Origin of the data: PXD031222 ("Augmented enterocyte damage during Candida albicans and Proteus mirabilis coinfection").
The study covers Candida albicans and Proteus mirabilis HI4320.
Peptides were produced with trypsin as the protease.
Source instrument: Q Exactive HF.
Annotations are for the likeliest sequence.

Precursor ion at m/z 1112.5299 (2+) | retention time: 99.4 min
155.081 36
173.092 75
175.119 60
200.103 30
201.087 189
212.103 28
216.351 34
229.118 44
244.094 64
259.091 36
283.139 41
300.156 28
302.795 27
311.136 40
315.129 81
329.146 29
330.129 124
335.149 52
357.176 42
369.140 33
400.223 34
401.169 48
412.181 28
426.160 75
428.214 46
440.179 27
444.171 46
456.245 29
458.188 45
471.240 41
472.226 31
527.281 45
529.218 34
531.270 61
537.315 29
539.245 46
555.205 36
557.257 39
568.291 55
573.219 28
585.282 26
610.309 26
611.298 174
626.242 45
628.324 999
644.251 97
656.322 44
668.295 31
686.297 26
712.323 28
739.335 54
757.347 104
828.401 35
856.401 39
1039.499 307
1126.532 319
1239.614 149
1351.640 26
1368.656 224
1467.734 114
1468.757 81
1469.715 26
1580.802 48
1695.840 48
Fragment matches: {"y1 +R": 175.119, "y2 +C[+57.0215]": 335.149, "y4 +PV": 531.270, "y5 +P": 628.324, "y7 +AE": 828.401, "y9 +PN": 1039.499, "y10 +S": 1126.532, "y11 +I": 1239.614, "y12 +E": 1368.656, "y13 +V": 1467.734, "y14 +L": 1580.802, "y15 +D": 1695.840, "b2 +AE": 201.087, "b3 +E": 330.129, "b4 +A": 401.169, "b5 +G": 458.188, "b6 +A": 529.218, "b7 +D": 644.251, "b9 +LV": 856.401, "y5-17": 611.298, "y12-17": 1351.640, "b5-18": 440.179, "b7-18": 626.242, "b8-18": 739.335, "a2": 173.092, "internal-AGA": 200.103, "internal-PN": 212.103, "internal-DL": 229.118, "internal-GAD": 244.094, "internal-EE": 259.091, "internal-PNA": 283.139, "internal-ADL": 300.156, "internal-NAE": 315.129, "internal-EAGA": 329.146, "internal-GADL": 357.176, "internal-PNAE": 412.181}
Top candidate: AEEAGADLVEISPNAEPPVC[+57.0215]R, probability 0.99
Modified residues: carbamidomethylation on C20; Error: -1.1 ppm; Bond coverage: 16 of 20; Protein match: Translation initiation factor IF-3 (infC, B4ETK7); Residues: 46-66; Precursor neutral mass: 2223.045 Da; Order not fixed by the main ion series: A1-E2, P13-N14, A15-E16, P18-V19